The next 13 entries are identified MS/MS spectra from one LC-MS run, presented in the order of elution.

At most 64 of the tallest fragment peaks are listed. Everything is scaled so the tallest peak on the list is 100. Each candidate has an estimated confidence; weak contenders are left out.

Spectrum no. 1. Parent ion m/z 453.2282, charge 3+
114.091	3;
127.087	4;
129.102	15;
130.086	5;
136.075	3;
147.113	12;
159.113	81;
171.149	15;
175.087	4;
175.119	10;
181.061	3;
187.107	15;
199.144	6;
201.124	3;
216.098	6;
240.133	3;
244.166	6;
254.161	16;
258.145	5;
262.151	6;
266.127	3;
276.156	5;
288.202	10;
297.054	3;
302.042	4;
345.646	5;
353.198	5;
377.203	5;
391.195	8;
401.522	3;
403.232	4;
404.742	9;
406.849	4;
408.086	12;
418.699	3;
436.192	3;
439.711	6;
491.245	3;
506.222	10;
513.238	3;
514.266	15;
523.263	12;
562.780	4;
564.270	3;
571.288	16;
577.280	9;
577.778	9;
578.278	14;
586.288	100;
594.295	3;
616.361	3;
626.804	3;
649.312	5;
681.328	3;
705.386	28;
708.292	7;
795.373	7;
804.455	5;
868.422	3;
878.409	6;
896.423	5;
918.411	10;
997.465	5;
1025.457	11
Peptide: SVPRPGDASNTEK
Est. probability: 99%
Other candidates: none close
Molecular formula: C55H92N18O22
Monoisotopic mass: 1356.6634 Da
Error: -0.4 ppm
Matched intensity: 55%
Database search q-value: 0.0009
Matched peaks: 129.10 y1-H2O, 130.09 y1-NH3, 147.11 y1, 159.11 a2, 187.11 b2, 216.10 internal NT, 254.16 internal PR, 258.15 y2-H2O, 276.16 y2, 377.20 y3, 391.20 y11^3, 491.25 y4, 523.26 internal PRPGD, 577.28 y11-H2O^2, 577.78 y11-NH3^2, 578.28 y5, 586.29 y11^2, 594.30 internal PRPGDA, 649.31 y6, 918.41 y9

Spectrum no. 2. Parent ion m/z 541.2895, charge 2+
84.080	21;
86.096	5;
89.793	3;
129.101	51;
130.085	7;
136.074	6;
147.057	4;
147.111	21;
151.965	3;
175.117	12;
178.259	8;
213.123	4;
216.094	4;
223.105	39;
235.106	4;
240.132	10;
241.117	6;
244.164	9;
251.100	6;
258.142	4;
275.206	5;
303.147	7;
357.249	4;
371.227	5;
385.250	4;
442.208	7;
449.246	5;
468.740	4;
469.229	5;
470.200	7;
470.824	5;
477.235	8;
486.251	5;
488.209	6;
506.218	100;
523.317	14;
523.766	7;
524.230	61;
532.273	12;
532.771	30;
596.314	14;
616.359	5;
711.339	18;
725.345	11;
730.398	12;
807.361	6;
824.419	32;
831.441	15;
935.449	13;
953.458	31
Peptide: KEIDFC[+71.0371]KK
Est. probability: 90%
Other candidates: none close
Matched peaks: 84.08 immonium K-NH3, 86.10 immonium L/I, 129.10 y1-H2O, 130.09 y1-NH3, 147.11 y1, 240.13 b2-H2O, 241.12 b2-NH3, 258.14 b2, 275.21 y2, 371.23 b3, 449.25 y3, 469.23 b4-NH3, 477.24 y7^2, 486.25 b4, 532.27 prec-H2O^2, 532.77 prec-NH3^2, 596.31 y4, 711.34 y5, 807.36 b6, 824.42 y6, 935.45 b7, 953.46 y7

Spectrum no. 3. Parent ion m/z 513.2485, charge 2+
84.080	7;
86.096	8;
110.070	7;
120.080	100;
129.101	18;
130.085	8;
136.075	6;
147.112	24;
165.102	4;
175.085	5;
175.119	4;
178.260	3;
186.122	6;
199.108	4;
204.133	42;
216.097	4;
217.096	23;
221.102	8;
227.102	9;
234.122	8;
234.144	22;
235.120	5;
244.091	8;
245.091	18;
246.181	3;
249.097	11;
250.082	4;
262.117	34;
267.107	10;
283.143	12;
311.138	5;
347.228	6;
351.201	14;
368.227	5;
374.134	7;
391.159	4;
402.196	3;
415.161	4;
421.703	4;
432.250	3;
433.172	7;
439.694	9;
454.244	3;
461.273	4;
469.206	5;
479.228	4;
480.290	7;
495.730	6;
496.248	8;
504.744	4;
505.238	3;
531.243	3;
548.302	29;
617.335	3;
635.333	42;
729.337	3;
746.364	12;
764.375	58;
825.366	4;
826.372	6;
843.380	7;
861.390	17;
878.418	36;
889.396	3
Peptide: FNESSNLSK
Est. probability: 99%
Other candidates: none close
Molecular formula: C43H68N12O17
Monoisotopic mass: 1024.4825 Da
Error: -0.1 ppm
Matched intensity: 60%
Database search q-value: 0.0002
Matched peaks: 84.08 immonium K-NH3, 86.10 immonium L/I, 120.08 immonium F, 129.10 y1-H2O, 130.09 y1-NH3, 147.11 y1, 216.10 internal NE-CO, 234.12 a2, 234.14 y2, 244.09 internal NE, 245.09 b2-NH3, 262.12 b2, 347.23 y3, 374.13 b3-NH3, 391.16 b3, 402.20 internal SSNL, 461.27 y4, 548.30 y5, 635.33 y6, 746.36 y7-H2O, 764.38 y7, 878.42 y8

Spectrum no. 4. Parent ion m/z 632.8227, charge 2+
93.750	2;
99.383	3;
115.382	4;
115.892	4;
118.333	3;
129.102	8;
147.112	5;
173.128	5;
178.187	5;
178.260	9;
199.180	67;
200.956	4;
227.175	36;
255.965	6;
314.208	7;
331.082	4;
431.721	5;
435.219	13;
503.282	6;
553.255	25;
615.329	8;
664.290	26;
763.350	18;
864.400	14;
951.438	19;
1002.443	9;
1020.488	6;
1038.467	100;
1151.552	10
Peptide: ILSSTVNDGSSGK
Est. probability: 99%
Other candidates: none close
Molecular formula: C51H89N15O22
Monoisotopic mass: 1263.6307 Da
Error: +0.1 ppm
Matched intensity: 75%
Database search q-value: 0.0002
Matched peaks: 129.10 y1-H2O, 147.11 y1, 199.18 a2, 227.18 b2, 314.21 b3, 435.22 y5, 664.29 y7, 763.35 y8, 864.40 y9, 951.44 y10, 1038.47 y11, 1151.55 y12

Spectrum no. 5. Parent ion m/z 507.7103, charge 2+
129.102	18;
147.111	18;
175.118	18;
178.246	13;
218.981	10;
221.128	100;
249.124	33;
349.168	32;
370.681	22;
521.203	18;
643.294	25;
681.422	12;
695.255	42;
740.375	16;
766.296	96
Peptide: TFAC[+71.0371]GDC[+71.0371]R
Est. probability: 90%
Other candidates: none close
Matched peaks: 175.12 y1, 221.13 a2, 249.12 b2, 349.17 y2, 521.20 y4, 695.26 y5, 766.30 y6

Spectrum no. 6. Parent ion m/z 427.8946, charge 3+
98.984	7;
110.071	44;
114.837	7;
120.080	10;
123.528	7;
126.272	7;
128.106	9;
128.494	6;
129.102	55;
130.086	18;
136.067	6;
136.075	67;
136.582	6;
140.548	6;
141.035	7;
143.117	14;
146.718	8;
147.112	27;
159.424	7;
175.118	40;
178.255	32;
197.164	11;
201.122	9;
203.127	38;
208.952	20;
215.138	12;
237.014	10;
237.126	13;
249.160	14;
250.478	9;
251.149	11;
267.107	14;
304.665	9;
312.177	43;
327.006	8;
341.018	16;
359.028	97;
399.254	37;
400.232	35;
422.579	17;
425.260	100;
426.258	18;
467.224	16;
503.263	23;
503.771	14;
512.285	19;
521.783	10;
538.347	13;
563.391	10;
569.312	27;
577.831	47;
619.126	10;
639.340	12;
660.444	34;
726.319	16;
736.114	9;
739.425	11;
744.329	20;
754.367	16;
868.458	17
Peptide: YLHENSIIHR
Est. probability: 99%
Other candidates: none close
Molecular formula: C57H88N18O16
Monoisotopic mass: 1280.6626 Da
Error: -0.5 ppm
Matched intensity: 33%
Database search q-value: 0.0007
Matched peaks: 110.07 immonium H, 136.08 immonium Y, 175.12 y1, 249.16 a2, 312.18 y2, 425.26 y3, 503.26 y8^2, 538.35 y4, 726.32 b6-H2O, 739.43 y6, 744.33 b6, 868.46 y7

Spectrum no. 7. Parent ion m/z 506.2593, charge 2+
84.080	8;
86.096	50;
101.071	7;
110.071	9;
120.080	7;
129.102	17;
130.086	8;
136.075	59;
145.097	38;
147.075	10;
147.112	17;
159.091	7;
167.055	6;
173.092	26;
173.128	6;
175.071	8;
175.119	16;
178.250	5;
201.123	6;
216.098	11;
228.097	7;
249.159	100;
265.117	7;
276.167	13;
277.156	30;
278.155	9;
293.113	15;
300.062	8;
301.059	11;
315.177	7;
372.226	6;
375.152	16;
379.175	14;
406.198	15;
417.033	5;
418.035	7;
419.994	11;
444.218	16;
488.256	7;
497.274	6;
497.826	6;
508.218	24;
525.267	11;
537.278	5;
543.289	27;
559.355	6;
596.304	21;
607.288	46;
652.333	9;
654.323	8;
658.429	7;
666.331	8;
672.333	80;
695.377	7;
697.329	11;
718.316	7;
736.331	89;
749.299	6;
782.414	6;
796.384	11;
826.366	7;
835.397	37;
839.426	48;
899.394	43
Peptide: TAGSVASGFSK
Est. probability: 99%
Other candidates: none close
Molecular formula: C43H70N12O16
Monoisotopic mass: 1010.5033 Da
Error: +0.8 ppm
Matched intensity: 18%
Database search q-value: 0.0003
Matched peaks: 84.08 immonium K-NH3, 120.08 immonium F, 129.10 y1-H2O, 130.09 y1-NH3, 145.10 a2, 147.11 y1, 173.09 b2, 525.27 y5, 596.30 y6, 695.38 y7, 782.41 y8, 839.43 y9

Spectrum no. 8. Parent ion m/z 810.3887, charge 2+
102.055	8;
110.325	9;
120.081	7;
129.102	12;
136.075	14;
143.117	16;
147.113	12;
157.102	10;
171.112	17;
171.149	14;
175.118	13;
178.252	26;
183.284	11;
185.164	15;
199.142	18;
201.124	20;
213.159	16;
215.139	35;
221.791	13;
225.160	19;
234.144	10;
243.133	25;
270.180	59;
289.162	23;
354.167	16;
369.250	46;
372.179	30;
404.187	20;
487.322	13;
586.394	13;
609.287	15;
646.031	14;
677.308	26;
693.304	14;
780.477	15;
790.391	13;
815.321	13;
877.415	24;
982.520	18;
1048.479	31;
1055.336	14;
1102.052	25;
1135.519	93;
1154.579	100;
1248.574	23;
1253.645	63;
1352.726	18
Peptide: ELEISGNSIC[+71.0371]VDNR
Est. probability: 90%
Other candidates: none close
Matched peaks: 102.06 a1, 175.12 y1, 215.14 a2, 243.13 b2, 289.16 y2, 354.17 b3-H2O, 372.18 b3, 404.19 y3, 677.31 y5, 790.39 y6, 877.42 y7, 1048.48 y9, 1135.52 y10

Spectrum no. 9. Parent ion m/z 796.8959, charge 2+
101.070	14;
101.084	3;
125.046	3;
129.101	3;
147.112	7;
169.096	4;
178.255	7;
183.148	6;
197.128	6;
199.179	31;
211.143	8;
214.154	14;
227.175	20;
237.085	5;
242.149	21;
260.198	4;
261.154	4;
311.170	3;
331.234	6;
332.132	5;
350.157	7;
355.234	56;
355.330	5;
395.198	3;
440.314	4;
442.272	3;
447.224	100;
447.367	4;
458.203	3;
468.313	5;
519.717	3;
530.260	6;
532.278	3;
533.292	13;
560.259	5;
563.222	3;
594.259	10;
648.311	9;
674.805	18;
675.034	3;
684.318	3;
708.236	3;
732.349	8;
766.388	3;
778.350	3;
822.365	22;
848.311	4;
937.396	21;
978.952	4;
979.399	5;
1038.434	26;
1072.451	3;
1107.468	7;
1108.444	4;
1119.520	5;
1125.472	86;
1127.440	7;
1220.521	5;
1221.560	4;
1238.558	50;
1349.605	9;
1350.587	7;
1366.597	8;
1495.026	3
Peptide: LLQISTDC[+71.0371]DSDALK
Est. probability: 90%
Other candidates: none close
Matched peaks: 101.07 immonium Q, 129.10 y1-H2O, 147.11 y1, 199.18 a2, 214.15 internal LQ-CO, 227.18 b2, 242.15 internal LQ, 260.20 y2, 331.23 y3, 355.23 b3, 468.31 b4, 519.72 y9^2, 533.29 y5, 648.31 y6, 674.81 y12-H2O^2, 822.37 y7, 937.40 y8, 1038.43 y9, 1107.47 y10-H2O, 1108.44 y10-NH3, 1125.47 y10, 1238.56 y11, 1349.61 y12-NH3, 1366.60 y12

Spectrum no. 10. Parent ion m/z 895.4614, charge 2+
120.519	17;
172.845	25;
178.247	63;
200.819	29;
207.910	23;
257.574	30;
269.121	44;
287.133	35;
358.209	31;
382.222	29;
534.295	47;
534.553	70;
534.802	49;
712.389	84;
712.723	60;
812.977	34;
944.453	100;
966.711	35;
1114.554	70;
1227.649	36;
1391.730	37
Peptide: ANTLYLGLPVSEC[+71.0371]PNK
Est. probability: 90%
Other candidates: none close
Matched peaks: 269.12 b3-H2O, 287.13 b3, 358.21 y3, 944.45 y8, 1114.55 y10, 1227.65 y11

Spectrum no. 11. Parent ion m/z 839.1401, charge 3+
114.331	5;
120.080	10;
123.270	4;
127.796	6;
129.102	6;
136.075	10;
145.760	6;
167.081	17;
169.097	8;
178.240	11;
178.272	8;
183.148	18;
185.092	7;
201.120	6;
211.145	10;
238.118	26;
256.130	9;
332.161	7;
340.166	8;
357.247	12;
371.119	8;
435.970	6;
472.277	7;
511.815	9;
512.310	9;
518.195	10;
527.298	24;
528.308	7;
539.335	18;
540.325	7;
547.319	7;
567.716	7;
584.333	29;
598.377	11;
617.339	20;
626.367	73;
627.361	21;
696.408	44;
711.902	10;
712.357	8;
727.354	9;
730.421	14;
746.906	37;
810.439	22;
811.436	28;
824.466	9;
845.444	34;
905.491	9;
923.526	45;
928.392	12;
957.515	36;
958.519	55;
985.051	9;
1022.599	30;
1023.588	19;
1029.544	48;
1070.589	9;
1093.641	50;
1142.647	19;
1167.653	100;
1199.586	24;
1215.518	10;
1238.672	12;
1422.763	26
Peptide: YIIHVPTVVAPSAPIFNPQNPLK
Est. probability: 99%
Other candidates: none close
Molecular formula: C120H187N29O30
Monoisotopic mass: 2514.3999 Da
Error: -0.6 ppm
Matched intensity: 56%
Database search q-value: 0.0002
Matched peaks: 120.08 immonium F, 129.10 y1-H2O, 136.08 immonium Y, 167.08 internal PS-H2O, 169.10 internal AP, 183.15 internal PI-CO, 185.09 internal PS, 211.15 internal PI, 238.12 internal APS-H2O, 256.13 internal APS, 357.25 y3, 511.82 b9^2, 527.30 b4, 547.32 b10^2, 584.33 y10^2, 626.37 b5, 696.41 y6, 711.90 y13^2, 810.44 y7, 824.47 b7, 923.53 b8, 957.52 y8, 1022.60 b9, 1070.59 y9, 1093.64 b10, 1167.65 y10, 1238.67 y11, 1422.76 y13

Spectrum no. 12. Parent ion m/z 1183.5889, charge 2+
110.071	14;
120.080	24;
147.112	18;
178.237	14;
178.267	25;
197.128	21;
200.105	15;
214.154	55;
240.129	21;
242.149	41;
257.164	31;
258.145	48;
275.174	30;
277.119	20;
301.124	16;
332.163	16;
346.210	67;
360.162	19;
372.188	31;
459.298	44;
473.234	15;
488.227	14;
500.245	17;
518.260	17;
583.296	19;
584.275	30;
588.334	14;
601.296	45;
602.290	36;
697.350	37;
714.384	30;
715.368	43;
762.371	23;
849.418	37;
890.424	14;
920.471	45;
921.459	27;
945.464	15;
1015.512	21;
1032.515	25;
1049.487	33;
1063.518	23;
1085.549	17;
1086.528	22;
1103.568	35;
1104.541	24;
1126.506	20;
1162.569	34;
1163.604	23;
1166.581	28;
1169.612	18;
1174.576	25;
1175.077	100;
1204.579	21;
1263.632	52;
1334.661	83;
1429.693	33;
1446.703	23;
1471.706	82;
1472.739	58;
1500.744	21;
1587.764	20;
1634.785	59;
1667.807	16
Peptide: QIFETIYHATLEASC[+71.0371]ELAQK
Est. probability: 90%
Other candidates: none close
Matched peaks: 110.07 immonium H, 120.08 immonium F, 147.11 y1, 214.15 a2, 242.15 b2, 258.15 y2-NH3, 275.17 y2, 277.12 internal FE, 346.21 y3, 372.19 b3-NH3, 459.30 y4, 500.25 b4-H2O, 518.26 b4, 588.33 y5, 601.30 b5-H2O, 602.29 b5-NH3, 714.38 b6-H2O, 715.37 b6-NH3, 762.37 y6, 849.42 y7, 1032.52 b8, 1049.49 y9, 1085.55 b9-H2O, 1086.53 b9-NH3, 1103.57 b9, 1162.57 y10, 1174.58 prec-H2O^2, 1175.08 prec-NH3^2, 1204.58 b10, 1263.63 y11, 1334.66 y12, 1429.69 b12-NH3, 1446.70 b12, 1471.71 y13, 1500.74 b13-NH3, 1587.76 b14-NH3, 1634.79 y14

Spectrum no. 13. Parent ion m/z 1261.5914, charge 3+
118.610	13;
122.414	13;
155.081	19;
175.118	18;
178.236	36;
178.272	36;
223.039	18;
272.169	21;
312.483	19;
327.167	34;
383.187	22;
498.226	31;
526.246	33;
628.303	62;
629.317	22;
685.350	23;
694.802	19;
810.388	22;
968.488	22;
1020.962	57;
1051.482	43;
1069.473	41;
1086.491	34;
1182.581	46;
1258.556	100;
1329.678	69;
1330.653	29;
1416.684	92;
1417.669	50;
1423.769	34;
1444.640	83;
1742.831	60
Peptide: RVQEDGPWTLFSPSAAPGLDDVWGDEFEELYTR
Est. probability: 90%
Other candidates: none close
Molecular formula: C171H244N42O56
Monoisotopic mass: 3781.7536 Da
Error: -0.3 ppm
Matched intensity: 68%
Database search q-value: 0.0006
Matched peaks: 155.08 internal GP, 175.12 y1, 327.17 internal PSAA, 383.19 b7-NH3^2, 526.25 b9-H2O^2, 628.30 b5, 810.39 y6, 1020.96 y17^2, 1051.48 b9-H2O, 1069.47 y8-NH3, 1086.49 y8, 1182.58 b10, 1258.56 y10, 1329.68 b11, 1416.68 b12, 1444.64 y11, 1742.83 b16

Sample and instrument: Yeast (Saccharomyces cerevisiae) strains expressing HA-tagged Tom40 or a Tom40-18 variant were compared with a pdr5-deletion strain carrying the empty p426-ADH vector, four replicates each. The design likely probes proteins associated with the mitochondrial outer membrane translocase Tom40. Sample details: organism: Saccharomyces cerevisiae. Proteins were cut into peptides with trypsin. Ions fragmented via HCD.